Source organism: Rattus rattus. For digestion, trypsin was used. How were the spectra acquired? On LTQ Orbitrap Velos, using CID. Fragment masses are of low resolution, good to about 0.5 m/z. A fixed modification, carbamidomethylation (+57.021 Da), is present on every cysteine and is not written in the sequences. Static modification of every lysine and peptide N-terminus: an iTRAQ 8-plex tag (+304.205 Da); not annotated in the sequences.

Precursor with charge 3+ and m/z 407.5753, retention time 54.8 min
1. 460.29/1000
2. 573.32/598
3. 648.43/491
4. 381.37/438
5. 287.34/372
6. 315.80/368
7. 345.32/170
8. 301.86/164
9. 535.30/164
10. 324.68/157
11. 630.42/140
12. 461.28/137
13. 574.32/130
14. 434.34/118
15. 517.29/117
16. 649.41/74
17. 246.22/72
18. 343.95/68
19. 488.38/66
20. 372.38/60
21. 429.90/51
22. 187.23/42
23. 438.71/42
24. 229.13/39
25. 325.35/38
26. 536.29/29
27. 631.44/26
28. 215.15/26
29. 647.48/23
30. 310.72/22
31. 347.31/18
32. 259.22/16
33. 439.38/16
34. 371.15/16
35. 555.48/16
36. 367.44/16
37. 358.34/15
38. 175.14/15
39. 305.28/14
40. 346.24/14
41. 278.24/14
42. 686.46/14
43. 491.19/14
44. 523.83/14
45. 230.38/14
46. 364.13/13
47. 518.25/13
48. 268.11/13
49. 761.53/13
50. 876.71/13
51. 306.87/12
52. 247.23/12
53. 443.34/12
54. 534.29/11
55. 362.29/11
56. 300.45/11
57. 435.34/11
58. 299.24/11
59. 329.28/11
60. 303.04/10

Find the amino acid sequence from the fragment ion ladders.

The precursor ion (m/z 407.5753, charge 3+) has a neutral mass of 1219.704 Da.

Reading the y ions from the C-terminus, with water plus a proton (19.018) as the start:
y2 246.22: +227.20 = possibly A + R, or L/I + N, or Q + V
y3 345.32: +99.10 = V
y4 460.29: +114.97 = D
y5 573.32: +113.03 = L/I
Last y -> MH+ (whole peptide): 647.39 = an unassigned stretch

b series from the N-terminal end, starting value H+ (1.007):
b1 434.34: +433.33 = E with the terminal +304.21
b2 535.30: +100.96 = T
b3 648.43: +113.13 = L/I

Result: ETLLDV{227.20}, incomplete where a mass is shown. L stands for leucine or isoleucine, which have the same mass.

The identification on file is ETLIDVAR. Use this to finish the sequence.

The gap of 227.20 is AR, calculated 227.138.
Whole peptide: calculated 1219.708 Da, measured 1219.704.

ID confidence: 99%
Matched peaks:
| m/z | ion |
|---|---|
| 229.13 | y2-NH3 |
| 246.22 | y2 |
| 287.34 | y5++ |
| 324.68 | b3++ |
| 343.95 | y6++ |
| 345.32 | y3 |
| 372.38 | b4-H2O++ |
| 381.37 | b4++ |
| 429.90 | b5-H2O++ |
| 434.34 | b1 |
| 435.34 | b1 iso1 |
| 438.71 | b5++ |
| 460.29 | y4 |
| 461.28 | y4 iso1 |
| 488.38 | b6++ |
| 517.29 | b2-H2O |
| 518.25 | b2-H2O iso1 |
| 535.30 | b2 |
| 536.29 | b2 iso1 |
| 573.32 | y5 |
| 574.32 | y5 iso1 |
| 630.42 | b3-H2O |
| 631.44 | b3-H2O iso1 |
| 648.43 | b3 |
| 649.41 | b3 iso1 |